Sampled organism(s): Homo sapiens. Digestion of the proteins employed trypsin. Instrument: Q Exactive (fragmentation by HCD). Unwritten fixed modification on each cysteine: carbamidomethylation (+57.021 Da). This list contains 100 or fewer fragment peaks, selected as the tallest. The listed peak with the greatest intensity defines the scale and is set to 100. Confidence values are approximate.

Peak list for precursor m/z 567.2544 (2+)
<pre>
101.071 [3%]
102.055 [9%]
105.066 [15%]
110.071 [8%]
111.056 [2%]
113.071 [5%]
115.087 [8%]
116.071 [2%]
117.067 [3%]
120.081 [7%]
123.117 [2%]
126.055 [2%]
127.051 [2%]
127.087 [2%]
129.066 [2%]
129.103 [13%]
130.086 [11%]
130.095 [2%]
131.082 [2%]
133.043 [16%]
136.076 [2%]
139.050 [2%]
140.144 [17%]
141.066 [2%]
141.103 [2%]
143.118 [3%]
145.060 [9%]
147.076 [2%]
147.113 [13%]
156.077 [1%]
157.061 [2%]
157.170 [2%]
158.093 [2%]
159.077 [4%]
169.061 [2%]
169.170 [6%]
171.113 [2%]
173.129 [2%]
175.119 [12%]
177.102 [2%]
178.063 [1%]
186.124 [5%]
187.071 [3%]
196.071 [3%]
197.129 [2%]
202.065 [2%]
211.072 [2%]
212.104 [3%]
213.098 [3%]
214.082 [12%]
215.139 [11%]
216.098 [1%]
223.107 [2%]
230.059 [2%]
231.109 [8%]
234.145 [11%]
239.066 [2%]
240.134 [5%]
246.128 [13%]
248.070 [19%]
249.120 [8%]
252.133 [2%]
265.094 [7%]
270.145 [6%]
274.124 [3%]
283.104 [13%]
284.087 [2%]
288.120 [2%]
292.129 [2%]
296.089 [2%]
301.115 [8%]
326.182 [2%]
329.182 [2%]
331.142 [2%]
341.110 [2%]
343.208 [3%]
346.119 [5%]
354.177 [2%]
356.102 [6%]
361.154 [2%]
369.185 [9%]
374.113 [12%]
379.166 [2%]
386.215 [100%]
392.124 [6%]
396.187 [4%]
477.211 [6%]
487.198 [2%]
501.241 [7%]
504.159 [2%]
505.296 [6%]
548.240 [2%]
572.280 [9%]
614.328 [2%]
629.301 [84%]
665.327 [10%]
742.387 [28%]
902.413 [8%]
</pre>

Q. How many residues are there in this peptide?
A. Peptide length = 11 residues.

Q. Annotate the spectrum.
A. internal GA-CO at 101.071; a2 at 117.067; b2-H2O at 127.051; internal GA at 129.066; imm(C(cam)) at 133.043; internal IG-CO at 143.118; b2 at 145.060; y1-NH3 at 158.093; internal AD-CO at 159.077; internal IG at 171.113; y1 at 175.119; internal AD at 187.071; internal PN at 212.104; b3-H2O at 214.082; internal SC-H2O at 230.059; internal CI-CO at 246.128; internal SC at 248.070; internal CI at 274.124; internal CIG at 331.142; internal SCI at 361.154; y3-NH3 at 369.185; b4-H2O at 374.113; y3 at 386.215; b4 at 392.124; b5-H2O at 487.198; y4 at 501.241; y5 at 572.280; y6 at 629.301; y7 at 742.387; y8 at 902.413

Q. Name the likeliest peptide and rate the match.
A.
- GSSCIGADPNR: 99%

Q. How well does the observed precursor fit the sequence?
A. Error +1.0 ppm vs. calculated m/z 567.2538.

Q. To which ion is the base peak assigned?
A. mz=386.215; ion=y3; description=the last 3 residues (PNR), charge 1+

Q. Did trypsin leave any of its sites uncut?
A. No, none.

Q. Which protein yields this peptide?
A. Carboxypeptidase A4 (CPA4, Q9UI42), residues 247 to 257.